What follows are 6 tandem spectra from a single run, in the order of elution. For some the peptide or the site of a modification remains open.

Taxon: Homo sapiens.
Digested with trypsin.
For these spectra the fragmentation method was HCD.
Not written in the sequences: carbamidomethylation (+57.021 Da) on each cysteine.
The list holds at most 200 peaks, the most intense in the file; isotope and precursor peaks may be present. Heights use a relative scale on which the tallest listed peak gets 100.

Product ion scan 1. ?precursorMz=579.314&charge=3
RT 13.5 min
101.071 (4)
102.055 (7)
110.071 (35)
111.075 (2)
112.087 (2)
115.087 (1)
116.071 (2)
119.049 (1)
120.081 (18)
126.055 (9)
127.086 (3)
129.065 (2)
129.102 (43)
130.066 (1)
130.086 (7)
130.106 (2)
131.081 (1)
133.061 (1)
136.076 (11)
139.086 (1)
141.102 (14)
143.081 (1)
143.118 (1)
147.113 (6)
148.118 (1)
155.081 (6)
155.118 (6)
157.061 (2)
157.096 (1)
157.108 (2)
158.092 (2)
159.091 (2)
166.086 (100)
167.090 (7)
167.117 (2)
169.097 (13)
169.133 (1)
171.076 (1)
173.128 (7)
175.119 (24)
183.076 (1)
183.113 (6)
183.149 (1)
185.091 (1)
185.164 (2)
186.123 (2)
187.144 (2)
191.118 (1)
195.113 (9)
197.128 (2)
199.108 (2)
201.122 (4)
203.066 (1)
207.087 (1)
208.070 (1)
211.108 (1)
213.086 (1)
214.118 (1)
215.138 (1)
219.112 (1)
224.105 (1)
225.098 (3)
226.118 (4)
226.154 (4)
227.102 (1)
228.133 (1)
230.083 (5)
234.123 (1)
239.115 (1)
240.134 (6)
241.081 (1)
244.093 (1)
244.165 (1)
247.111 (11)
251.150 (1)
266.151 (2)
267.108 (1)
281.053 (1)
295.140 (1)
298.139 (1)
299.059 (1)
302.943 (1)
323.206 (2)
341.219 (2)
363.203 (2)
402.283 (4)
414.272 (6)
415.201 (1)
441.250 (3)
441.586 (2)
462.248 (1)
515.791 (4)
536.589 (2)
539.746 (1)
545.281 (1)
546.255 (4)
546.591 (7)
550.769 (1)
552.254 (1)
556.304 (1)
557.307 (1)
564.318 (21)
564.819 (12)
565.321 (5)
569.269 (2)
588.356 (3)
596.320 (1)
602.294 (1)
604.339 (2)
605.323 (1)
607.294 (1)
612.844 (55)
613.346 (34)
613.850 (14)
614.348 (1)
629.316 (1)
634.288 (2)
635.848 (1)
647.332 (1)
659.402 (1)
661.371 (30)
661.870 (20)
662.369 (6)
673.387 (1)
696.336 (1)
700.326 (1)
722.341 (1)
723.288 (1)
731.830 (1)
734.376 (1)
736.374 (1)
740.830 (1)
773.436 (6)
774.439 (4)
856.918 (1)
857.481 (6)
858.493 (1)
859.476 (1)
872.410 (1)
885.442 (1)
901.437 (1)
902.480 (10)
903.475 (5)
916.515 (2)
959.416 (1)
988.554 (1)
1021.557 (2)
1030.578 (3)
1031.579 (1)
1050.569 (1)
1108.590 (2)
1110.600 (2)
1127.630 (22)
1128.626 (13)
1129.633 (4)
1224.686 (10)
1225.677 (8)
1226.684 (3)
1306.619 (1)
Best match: VM(+15.99)PAPPPKENAWVKR
Match probability: 0.99
Not ruled out: none
PTMs: oxidation on M2
Theoretical neutral mass: 1734.9239 Da
Species: Homo sapiens
Order taken from the database: V1-M2, P3-A4, V13-K14
Interpreted peaks: y10(2+) 612.844, y10(2+) iso1 613.346, y11(2+) 661.371, y1 175.119, y9 1127.630, y9(2+) 564.318, y11(2+) iso1 661.870, y10(2+) iso2 613.850, y9 iso1 1128.626, y9(2+) iso1 564.819, b2 247.111, y10 1224.686, y7 902.480, Imm-E 102.055, b2-CH4SO 183.113, y11(2+) iso2 662.369, y6 773.436, y9(2+) iso2 565.321, y7 iso1 903.475, y9 iso2 1129.633, y8(2+) 515.791, y6 iso1 774.439, y3 402.283, y4 588.356, y8 1030.578, y10-NH3(2+) 604.339, Imm-R-NH3 112.087, y1-NH3 158.092, int(PPK) 323.206, int(PAPP) 363.203, int(PAP) 266.151, y9-NH3 1110.600, y1-H2O 157.108, Imm-W 159.091, y5 659.402, y8 iso1 1031.579, y10(2+) iso3 614.348, b4 415.201, a2 219.112

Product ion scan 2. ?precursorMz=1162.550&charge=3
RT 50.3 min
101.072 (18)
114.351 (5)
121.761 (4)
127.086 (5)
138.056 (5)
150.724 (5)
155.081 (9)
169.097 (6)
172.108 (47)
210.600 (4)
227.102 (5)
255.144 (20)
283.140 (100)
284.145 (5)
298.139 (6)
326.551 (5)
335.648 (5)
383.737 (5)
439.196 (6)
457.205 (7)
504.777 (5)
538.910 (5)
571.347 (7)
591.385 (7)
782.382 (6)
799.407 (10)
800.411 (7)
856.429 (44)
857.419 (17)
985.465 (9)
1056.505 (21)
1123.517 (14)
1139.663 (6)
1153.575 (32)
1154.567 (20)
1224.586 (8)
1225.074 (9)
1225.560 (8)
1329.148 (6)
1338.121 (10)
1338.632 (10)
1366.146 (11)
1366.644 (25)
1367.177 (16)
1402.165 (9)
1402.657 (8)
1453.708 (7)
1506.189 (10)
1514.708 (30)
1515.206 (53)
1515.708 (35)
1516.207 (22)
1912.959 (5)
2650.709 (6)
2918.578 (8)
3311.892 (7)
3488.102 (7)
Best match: SSPGQPEAGPEGAQERPSQAAPAVEAEGPGSSQAPR as its M+1 isotope
Match probability: 0.60
Not ruled out: none
Interpreted peaks: int(PGQ) 283.140, y31(2+) iso1 1515.206, y3(2+) 172.108, y9 856.429, y31(2+) iso2 1515.708, y31(2+) 1514.708, y28(2+) iso1 1366.644, y31(2+) iso3 1516.207, y11 1056.505, y2-NH3 255.144, Imm-Q 101.072, y28(2+) 1366.146, y8 799.407, y31-NH3(2+) 1506.189, y10 985.465, y25(2+) 1224.586, b5 457.205, y8 iso1 800.411, int(PEA) 298.139, b5-H2O 439.196, y8-NH3 782.382, y27-NH3(2+) 1329.148, int(PGQ) iso1 284.145

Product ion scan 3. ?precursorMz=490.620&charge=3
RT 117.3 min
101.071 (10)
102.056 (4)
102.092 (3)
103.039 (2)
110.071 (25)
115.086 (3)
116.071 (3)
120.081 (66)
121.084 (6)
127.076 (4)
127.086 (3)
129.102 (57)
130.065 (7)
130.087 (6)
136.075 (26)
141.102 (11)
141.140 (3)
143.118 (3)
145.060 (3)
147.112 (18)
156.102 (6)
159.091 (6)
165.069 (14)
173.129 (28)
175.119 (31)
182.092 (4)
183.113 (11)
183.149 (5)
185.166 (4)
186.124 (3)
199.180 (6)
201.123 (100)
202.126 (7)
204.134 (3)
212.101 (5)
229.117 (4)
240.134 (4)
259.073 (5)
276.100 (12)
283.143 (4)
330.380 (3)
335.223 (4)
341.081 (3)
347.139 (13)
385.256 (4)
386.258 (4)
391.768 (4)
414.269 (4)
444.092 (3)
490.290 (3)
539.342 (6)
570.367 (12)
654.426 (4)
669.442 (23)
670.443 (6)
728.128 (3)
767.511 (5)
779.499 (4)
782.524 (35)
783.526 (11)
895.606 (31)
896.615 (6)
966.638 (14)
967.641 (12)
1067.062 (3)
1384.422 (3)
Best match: DIM(+15.99)QALLVRPLGK
Match probability: 0.99
Not ruled out: none
PTMs: oxidation on M3
Theoretical neutral mass: 1468.8436 Da
Species: Homo sapiens
Order taken from the database: D1-I2, M3-Q4, P10-L11
Interpreted peaks: a2 201.123, y1-H2O 129.102, y7 782.524, y8 895.606, y6 669.442, y1 147.112, y9 966.638, int(M(+15.99)QA) 347.139, y5 570.367, y9 iso1 967.641, y7 iso1 783.526, Imm-Q 101.071, a2 iso1 202.126, y1-NH3 130.087, y6 iso1 670.443, y8 iso1 896.615, y10-NH3(2+) 539.342, b2 229.117, y6(2+) 335.223, y7(2+) 391.768, y4 414.269, y2 204.134, y2-H2O 186.124

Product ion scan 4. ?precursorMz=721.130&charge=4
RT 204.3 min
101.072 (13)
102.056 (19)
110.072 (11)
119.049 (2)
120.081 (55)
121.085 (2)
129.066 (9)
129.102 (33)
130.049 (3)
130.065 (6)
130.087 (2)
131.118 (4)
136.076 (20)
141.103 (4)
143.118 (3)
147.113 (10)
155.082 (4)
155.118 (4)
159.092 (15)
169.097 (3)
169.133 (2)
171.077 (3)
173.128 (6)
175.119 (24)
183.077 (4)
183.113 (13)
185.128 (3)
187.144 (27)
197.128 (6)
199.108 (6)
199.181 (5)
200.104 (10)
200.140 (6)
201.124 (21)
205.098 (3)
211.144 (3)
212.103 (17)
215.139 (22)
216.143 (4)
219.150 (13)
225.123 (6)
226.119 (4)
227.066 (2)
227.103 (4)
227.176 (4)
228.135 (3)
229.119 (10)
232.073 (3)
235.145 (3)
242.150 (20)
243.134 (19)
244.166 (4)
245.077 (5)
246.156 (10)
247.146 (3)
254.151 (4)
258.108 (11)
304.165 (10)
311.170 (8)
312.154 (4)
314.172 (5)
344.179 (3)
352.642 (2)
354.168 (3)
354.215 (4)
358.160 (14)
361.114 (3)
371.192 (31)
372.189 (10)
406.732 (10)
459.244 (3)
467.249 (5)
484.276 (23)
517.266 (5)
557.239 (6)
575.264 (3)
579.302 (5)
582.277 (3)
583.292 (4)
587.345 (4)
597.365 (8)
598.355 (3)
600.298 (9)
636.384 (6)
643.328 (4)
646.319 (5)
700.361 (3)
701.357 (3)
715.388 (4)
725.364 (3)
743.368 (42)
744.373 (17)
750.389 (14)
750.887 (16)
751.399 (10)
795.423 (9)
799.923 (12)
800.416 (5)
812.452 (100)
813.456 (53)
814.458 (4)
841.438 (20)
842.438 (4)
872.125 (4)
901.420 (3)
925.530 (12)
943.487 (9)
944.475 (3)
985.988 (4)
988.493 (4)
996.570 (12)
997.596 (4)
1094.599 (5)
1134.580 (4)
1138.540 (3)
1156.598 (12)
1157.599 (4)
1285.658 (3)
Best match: IQEIIEDLEAQVTLECAIPQKFHR as its M+1 isotope
Match probability: 0.90
Not ruled out: none
PTMs: only the fixed ones
Theoretical neutral mass: 2879.4851 Da
Species: Homo sapiens
Order taken from the database: I1-Q2, E6-D7, L8-Q11, T13-L14, F22-H23
Interpreted peaks: y6 812.452, Imm-F 120.081, y6 iso1 813.456, b3 371.192, y1 175.119, b4 484.276, b7 841.438, b2 242.150, Imm-E 102.056, y12(2+) iso1 750.887, y12(2+) 750.389, int(IED) 358.160, Imm-Q 101.072, y9 1156.598, y7 925.530, y8 996.570, y13(2+) 799.923, Imm-H 110.072, y6(2+) 406.732, y6-NH3 795.423, b5 597.365, b2-NH3 225.123, int(LEA) 314.172, b4-NH3 467.249, y10(2+) 643.328, y9 iso1 1157.599, y6 iso2 814.458, y4 587.345, int(PQK) 354.215, b7 iso1 842.438, y5 715.388, b3-NH3 354.168, int(TLE) 344.179, y10 1285.658, y3 459.244, Imm-F iso1 121.085

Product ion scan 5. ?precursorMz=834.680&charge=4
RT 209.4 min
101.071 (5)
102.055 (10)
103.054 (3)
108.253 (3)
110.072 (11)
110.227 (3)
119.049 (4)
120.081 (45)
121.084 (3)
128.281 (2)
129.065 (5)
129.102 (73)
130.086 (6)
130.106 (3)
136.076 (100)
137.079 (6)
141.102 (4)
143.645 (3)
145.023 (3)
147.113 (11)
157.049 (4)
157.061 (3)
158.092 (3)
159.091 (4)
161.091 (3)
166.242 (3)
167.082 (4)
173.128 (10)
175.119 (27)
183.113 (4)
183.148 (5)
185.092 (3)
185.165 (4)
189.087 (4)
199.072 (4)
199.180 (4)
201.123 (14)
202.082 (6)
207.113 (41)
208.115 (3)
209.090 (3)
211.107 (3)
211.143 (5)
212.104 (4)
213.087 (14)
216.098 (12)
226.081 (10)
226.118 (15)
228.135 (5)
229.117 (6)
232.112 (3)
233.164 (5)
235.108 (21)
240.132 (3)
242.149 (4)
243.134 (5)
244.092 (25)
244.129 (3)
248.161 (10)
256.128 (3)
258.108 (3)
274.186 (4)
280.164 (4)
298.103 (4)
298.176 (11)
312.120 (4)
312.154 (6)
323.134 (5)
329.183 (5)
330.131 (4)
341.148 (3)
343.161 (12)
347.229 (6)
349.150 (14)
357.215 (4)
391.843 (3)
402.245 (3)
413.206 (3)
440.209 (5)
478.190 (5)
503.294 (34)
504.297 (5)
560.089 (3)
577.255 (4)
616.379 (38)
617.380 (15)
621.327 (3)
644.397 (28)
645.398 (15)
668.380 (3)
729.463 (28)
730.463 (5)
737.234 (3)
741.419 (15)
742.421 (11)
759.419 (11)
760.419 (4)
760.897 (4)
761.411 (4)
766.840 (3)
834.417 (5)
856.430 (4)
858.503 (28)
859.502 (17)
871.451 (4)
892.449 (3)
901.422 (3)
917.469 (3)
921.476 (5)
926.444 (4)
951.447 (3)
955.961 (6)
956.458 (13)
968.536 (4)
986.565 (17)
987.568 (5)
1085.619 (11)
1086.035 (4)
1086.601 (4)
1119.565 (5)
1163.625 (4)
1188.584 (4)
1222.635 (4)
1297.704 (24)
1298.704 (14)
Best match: YANEVNSDAGAFKNSLKDLPDVQELITQVR as its M+1 isotope
Match probability: 0.85
Not ruled out: none
PTMs: none
Theoretical neutral mass: 3333.6841 Da
Species: Homo sapiens
Order taken from the database: Y1-A2, N6-L19, P20-D21
Interpreted peaks: Imm-Y 136.076, Imm-F 120.081, a2 207.113, y5 616.379, y4 503.294, y6 729.463, y7 858.503, y1 175.119, int(NE) 244.092, y11 1297.704, b2 235.108, y7 iso1 859.502, y8 986.565, y5 iso1 617.380, b3 349.150, y11 iso1 1298.704, int(PD) 213.087, int(SL) 201.123, int(NEV) 343.161, int(NE-CO) 216.098, y9 1085.619, int(SL-CO) 173.128, int(NE-H2O) 226.081, Imm-E 102.055, int(PDV) 312.154, int(EV) 229.117, int(NS) 202.082, Imm-Y iso1 137.079, y6 iso1 730.463, int(VQ) 228.135, int(LP-CO) 183.148, int(TQV) 329.183, int(LP) 211.143, Imm-Q 101.071, int(AG) 129.065, b4 478.190, y4 iso1 504.297, int(EL) 243.134, y8 iso1 987.568, int(SL-H2O) 183.113, int(LKD) 357.215, y8-H2O 968.536, b5 577.255, y2 274.186, y3 402.245, int(EV-H2O) 211.107, int(PD-CO) 185.092, a2 iso1 208.115, int(QE) 258.108, int(KD) 244.129, Imm-F iso1 121.084, y1-NH3 158.092

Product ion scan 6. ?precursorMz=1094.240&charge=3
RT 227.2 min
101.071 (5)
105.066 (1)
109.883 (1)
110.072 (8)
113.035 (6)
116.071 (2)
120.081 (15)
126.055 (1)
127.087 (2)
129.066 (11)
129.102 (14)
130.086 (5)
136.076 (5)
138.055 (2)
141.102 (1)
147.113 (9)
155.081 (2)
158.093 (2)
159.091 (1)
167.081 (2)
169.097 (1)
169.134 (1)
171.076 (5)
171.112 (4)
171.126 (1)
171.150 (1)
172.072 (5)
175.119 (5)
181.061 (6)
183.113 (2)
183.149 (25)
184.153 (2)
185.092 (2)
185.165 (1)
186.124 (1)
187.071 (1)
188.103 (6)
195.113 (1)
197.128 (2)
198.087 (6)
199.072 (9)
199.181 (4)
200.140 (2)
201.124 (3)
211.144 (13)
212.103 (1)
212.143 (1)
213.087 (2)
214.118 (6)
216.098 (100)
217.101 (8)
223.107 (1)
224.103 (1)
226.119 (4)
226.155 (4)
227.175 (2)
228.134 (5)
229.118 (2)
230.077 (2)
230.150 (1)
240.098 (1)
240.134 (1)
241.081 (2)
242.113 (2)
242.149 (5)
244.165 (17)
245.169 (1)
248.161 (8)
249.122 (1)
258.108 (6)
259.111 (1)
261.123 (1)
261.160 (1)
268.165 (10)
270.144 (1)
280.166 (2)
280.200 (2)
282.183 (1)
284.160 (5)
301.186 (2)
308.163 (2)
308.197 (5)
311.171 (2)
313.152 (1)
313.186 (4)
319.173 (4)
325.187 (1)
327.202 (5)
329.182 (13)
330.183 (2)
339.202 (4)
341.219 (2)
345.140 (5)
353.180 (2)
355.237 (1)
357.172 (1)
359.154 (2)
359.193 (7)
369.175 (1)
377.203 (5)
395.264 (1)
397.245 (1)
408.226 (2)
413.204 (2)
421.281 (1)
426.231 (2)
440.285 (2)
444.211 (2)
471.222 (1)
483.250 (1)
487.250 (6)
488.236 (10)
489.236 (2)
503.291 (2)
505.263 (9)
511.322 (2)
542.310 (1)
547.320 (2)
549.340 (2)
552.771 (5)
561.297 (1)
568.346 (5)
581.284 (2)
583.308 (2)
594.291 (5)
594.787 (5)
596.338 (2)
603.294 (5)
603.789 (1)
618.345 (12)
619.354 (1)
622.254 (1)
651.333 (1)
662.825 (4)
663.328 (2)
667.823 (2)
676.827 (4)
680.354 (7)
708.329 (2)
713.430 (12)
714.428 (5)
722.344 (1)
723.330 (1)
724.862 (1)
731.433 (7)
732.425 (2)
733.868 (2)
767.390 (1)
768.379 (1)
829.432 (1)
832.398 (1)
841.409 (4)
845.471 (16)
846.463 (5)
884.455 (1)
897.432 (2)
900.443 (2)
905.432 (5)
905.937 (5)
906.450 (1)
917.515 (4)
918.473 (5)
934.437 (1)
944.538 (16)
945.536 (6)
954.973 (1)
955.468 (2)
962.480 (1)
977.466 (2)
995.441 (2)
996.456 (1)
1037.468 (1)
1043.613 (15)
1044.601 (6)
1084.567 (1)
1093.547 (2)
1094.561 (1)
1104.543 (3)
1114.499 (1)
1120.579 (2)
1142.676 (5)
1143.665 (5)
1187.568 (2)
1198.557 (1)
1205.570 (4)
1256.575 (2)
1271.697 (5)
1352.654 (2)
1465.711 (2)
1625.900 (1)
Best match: TNLPLGPSIDTHGETFLSQEVVVNLLQETK as its M+1 isotope
Match probability: 0.75
Not ruled out: TNLPLGPSIDTHGETFLSQ(+0.98)EVVVNLLQETK (0.15)
The 1 Da shift has two readings: isotope or deamidation.
Species: Homo sapiens
Interpreted peaks (best match): b2 216.098, int(LP-CO) 183.149, y7 845.471, y8 944.538, Imm-F 120.081, y9 1043.613, y1-H2O 129.102, int(LP) 211.144, b3 329.182, y5 618.345, int(PLG) 268.165, y4-NH3 488.236, y4 505.263, y1 147.113, b2-NH3 199.072, y2 248.161, Imm-H 110.072, b2 iso1 217.101, y3-H2O 359.193, y6 731.433, y4-H2O 487.250, a2 188.103, int(QE) 258.108, y8 iso1 945.536, int(VN) 214.118, b2-H2O 198.087, int(VNL) 327.202, y3 377.203, Imm-Q 101.071, y1-NH3 130.086, int(LQ) 242.149, y10 1142.676, int(SQE) 345.140, int(NL) 228.134, a6 568.346, int(LL-CO) 199.181, int(VVN) 313.186, int(LG) 171.112, int(SI) 201.124, y2-NH3(2+) 116.071, int(NL-CO) 200.140, int(ID) 229.118, int(SI-H2O) 183.113, int(LL) 227.175, int(SQEV) 444.211, b6 596.338, int(GPS) 242.113, int(PS) 185.092, b3-H2O 311.171, int(PSID) 413.204, int(GP-CO) 127.087, y4-NH3 iso1 489.236, int(GP) 155.081, int(VNLL) 440.285, b4-H2O 408.226, int(LP-CO) iso1 184.153, b4 426.231, int(PS-H2O) 167.081, b3 iso1 330.183, a3 301.186, int(QET) 359.154, int(NLL) 341.219, b16-NH3(2+) 832.398, y2-H2O 230.150, int(VN-CO) 186.124, int(GE) 187.071, int(NLP) 325.187, int(QE-H2O) 240.098, b15(2+) 767.390, int(TF) 249.122, int(QE) iso1 259.111, int(GPS-H2O) 224.103, y5 iso1 619.354, int(FL) 261.160